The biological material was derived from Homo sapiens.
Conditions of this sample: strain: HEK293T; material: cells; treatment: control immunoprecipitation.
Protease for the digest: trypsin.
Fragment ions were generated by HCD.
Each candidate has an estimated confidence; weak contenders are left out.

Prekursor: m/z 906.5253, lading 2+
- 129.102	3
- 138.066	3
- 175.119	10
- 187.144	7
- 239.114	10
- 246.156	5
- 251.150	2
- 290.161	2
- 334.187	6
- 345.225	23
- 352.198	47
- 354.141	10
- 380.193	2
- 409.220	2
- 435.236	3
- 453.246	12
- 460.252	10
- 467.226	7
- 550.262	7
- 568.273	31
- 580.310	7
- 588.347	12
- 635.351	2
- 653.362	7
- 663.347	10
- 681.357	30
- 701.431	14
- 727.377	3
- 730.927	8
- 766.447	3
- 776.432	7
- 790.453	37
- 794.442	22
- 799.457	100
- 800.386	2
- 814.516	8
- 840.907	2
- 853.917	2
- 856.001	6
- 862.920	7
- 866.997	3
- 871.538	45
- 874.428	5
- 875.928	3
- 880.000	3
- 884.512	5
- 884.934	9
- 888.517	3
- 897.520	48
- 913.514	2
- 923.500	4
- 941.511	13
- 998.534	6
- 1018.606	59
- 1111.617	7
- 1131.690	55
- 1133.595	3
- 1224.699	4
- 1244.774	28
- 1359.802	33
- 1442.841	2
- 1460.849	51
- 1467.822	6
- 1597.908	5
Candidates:
1) TLHTDILFGLIKDVAR (secure)
Formula: C83H138N22O23 | Theoretical neutral mass: 1811.0305 Da | Precursor mass error: +3.0 ppm | Species: Homo sapiens | Observed mass: 1811.036 Da
Ion assignments:
- y1, 175.119
- a2, 187.144
- internal HT, 239.114
- y2, 246.156
- internal LH, 251.150
- b3-H2O, 334.187
- y3, 345.225
- b3, 352.198
- internal HTD, 354.141
- b4-H2O, 435.236
- b4, 453.246
- y4, 460.252
- internal LHTD, 467.226
- b5-H2O, 550.262
- b5, 568.273
- y5, 588.347
- a6, 653.362
- b6-H2O, 663.347
- b6, 681.357
- y6, 701.431
- y13²⁺, 730.927
- a7, 766.447
- b7-H2O, 776.432
- y14-H2O²⁺, 790.453
- b7, 794.442
- y14²⁺, 799.457
- y7, 814.516
- y15²⁺, 856.001
- y8, 871.538
- precursor-H2O²⁺, 897.520
- a8, 913.514
- b8-H2O, 923.500
- b8, 941.511
- b9, 998.534
- y9, 1018.606
- b10, 1111.617
- y10, 1131.690
- b11, 1224.699
- y11, 1244.774
- y12, 1359.802
- y13-H2O, 1442.841
- y13, 1460.849
- b13, 1467.822
- y14, 1597.908